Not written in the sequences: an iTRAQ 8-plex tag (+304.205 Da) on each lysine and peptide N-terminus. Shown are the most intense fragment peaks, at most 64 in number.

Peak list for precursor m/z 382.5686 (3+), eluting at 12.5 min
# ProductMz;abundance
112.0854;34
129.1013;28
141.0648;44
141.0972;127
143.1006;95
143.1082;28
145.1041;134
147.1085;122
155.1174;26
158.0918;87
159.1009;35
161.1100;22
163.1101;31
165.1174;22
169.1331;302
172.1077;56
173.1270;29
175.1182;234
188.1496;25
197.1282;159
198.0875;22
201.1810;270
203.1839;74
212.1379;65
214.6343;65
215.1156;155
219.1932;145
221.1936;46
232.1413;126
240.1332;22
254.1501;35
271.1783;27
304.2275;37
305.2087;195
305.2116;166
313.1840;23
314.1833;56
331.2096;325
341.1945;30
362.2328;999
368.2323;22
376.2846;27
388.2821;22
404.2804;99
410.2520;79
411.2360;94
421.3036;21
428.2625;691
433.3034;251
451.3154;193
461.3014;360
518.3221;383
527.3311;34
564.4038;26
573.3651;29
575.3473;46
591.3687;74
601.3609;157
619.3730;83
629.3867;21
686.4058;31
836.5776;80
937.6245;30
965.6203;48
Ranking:
1. GVGTVPVGR | high, 99%
Precursor error: -2.7 ppm
Backbone bonds with an ion: 8 of 8
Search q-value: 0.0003
Order taken from the database: none
Labelled peaks: 175.1182 y1+ +R; 232.1413 y2+ +G; 331.2096 y3+ +V; 428.2625 y4+ +P; 214.6343 y4++; 527.3311 y5+ +V; 362.2328 b1+ +G; 461.3014 b2+ +V; 518.3221 b3+ +G; 619.3730 b4+ +T; 158.0918 y1-NH3+; 215.1156 y2-NH3+; 314.1833 y3-NH3+; 410.2520 y4-H2O+; 411.2360 y4-NH3+; 601.3609 b4-H2O+; 433.3034 a2+; 169.1331 int(VP-CO); 197.1282 int(VP); 254.1501 int(PVG); 112.0854 Imm-R-NH3; 305.2116 whole tag

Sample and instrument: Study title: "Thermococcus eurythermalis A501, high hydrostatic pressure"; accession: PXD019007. Sample organism: Thermococcus eurythermalis. The sample: strain: A501; material: cells; medium: Thermococcales rich medium; genome: CP008887-CP008888. The digestion used trypsin. What were the spectra measured on? TripleTOF 5600.